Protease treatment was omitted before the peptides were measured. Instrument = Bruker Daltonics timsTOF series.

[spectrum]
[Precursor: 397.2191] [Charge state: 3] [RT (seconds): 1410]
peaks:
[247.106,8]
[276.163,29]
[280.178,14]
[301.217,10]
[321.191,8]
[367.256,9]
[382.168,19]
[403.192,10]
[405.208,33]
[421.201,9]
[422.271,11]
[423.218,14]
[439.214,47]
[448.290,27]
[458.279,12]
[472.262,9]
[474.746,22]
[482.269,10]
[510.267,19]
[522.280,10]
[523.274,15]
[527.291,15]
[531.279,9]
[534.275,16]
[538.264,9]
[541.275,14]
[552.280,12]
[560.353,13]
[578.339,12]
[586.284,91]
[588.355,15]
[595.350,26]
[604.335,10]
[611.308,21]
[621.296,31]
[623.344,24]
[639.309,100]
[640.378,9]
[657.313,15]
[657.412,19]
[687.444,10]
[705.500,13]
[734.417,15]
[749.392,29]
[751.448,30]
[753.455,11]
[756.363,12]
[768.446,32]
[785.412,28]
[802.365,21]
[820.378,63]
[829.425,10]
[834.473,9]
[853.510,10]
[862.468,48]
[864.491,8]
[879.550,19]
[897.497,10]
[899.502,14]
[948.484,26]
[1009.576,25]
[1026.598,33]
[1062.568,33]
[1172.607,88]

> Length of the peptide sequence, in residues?
Residue count: 9.

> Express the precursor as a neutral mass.
Neutral mass: 1188.635 Da; formula: (m/z − 1.00728) × 3.

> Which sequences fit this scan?
KLKSFFKEY (prob. 0.99)

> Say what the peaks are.
y4+ 586.284
y6+ 820.378
y3+ 439.214
int. FKE 405.208
b6+ 751.448
y7+ 948.484
y7++ 474.746
y6-H2O+ 802.365
b7+ 879.550
int. KSFF 510.267
int. SFF 382.168
b6-NH3+ 734.417
int. FFKE 552.280
y8-H2O++ 522.280
y3-H2O+ 421.201
y8++ 531.279